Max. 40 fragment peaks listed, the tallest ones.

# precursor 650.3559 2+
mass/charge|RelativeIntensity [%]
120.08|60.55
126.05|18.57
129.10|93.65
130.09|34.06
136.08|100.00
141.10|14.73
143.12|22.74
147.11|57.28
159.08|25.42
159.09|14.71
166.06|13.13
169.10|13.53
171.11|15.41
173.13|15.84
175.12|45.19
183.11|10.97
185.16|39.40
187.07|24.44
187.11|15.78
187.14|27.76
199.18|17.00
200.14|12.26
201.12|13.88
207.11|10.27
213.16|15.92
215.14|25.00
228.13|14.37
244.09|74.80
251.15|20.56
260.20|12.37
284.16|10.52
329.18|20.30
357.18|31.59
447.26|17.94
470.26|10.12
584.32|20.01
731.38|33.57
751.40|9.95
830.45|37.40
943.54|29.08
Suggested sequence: DAGLLVFHAGTAK
Est. probability: 0.99
Modifications: none
Elemental formula: C59H94N16O17
Monoisotopic mass: 1298.6983 Da
Precursor mass error: -0.8 ppm
Intensity explained: 63%
Bonds covered: 8 of 12
Measured neutral mass: 1298.697 Da
Marked peaks: 147.11 [y1 +K], 447.26 [y5], 584.32 [y6 +H], 731.38 [y7 +F], 830.45 [y8 +V], 943.54 [y9 +L], 187.07 [b2 +DA], 244.09 [b3 +G], 357.18 [b4 +L], 470.26 [b5 +L], 129.10 [y1-H2O], 130.09 [y1-NH3], 200.14 [y2-H2O], 201.12 [y2-NH3], 159.08 [a2], 329.18 [a4], 143.12 [int(GL-CO)], 171.11 [int(GL)], 185.16 [int(LV-CO)], 213.16 [int(LV)], 120.08 [immonium F]

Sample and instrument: Proteins were cut into peptides with trypsin. Acquisition details: instrument Q Exactive HF, fragmentation HCD.